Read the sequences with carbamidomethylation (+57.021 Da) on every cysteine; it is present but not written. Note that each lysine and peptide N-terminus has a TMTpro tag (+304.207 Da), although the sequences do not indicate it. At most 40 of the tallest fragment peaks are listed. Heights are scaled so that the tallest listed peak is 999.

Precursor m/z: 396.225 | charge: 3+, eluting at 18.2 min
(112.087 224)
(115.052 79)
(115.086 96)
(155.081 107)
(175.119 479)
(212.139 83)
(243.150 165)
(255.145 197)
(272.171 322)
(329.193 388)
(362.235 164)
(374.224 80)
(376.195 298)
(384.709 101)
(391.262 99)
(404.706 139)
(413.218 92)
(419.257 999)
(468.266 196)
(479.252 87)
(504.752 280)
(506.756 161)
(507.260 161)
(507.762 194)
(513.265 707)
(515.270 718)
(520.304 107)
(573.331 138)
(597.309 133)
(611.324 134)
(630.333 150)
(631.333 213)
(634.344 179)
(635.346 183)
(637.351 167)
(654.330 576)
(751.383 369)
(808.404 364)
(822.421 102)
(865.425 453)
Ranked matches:
1. GGPGERGPR 0.99
Modified residues: only the fixed ones; Formula: C43[13C]7H84N16[15N]2O15; Matched intensity: 56%; Cleavages seen: 7 of 8; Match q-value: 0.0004; Protein's organism: Homo sapiens; Measured neutral mass: 1185.653 Da; Order not shown by the fragments: P3-G4
Labelled peaks:
immonium R-NH3 112.087
int. GP 155.081
y1 175.119
y4 2+ 243.150
y2-NH3 255.145
y2 272.171
y3 329.193
b1 362.235
y7-NH3 2+ 376.195
y7 2+ 384.709
a2 391.262
y8-NH3 2+ 404.706
y8 2+ 413.218
b2 419.257
y4-NH3 468.266
b4 573.331
y5-NH3 597.309
y6-NH3 654.330
y7-NH3 751.383
y8-NH3 808.404

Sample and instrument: In terms of species, the sample is from Homo sapiens. Peptides were generated by digestion with trypsin. How were the spectra acquired? On Orbitrap Exploris 480, using HCD.